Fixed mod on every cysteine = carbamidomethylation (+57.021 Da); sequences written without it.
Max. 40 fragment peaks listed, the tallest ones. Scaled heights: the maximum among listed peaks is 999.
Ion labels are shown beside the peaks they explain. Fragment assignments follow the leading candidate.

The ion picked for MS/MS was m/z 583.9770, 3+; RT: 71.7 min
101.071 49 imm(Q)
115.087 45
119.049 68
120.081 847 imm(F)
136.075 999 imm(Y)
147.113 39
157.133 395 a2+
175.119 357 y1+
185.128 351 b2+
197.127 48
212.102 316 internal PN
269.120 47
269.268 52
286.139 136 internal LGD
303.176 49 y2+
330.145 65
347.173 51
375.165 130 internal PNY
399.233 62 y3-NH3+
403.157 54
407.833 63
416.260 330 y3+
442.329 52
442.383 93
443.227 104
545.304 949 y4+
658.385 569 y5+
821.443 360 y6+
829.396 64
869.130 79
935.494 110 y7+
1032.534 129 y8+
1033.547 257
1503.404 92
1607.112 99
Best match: LALGDFTPNYLELQR
Probability: 99%
Not ruled out: none
Chemical formula: C80H124N20O24; Precursor mass error: -0.3 ppm; Bonds covered: 9 of 14; Protein match: Methyl-accepting transducer domain-containing protein (HMPREF9195_00031, A0AA87NP90); Location: 245-259

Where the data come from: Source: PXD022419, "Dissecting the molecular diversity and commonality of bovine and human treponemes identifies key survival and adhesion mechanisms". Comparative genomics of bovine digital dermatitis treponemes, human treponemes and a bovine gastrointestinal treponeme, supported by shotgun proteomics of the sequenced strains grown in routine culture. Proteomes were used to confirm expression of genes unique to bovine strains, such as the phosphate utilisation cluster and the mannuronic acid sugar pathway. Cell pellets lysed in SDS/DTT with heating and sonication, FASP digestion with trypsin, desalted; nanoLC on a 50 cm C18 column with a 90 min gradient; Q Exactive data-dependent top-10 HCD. Sample conditions: material: cell pellet. Peptides were produced with trypsin as the protease. MS instrument: Q Exactive.